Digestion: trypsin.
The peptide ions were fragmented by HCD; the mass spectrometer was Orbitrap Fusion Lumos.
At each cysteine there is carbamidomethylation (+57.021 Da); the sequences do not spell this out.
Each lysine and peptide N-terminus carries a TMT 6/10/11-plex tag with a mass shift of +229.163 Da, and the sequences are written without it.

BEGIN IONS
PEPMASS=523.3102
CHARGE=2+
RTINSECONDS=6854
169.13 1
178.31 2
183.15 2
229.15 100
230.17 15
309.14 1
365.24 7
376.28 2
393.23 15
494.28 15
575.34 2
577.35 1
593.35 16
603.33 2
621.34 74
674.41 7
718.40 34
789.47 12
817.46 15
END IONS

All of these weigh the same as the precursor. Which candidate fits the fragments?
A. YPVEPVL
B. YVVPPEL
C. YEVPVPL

C

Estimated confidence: 90%
Fragment matches: 229.15 y2+, 230.17 whole tag, 365.24 a1+, 393.23 b1+, 494.28 a2+, 593.35 a3+, 603.33 b3-H2O+, 621.34 b3+, 718.40 b4+, 789.47 a5+, 817.46 b5+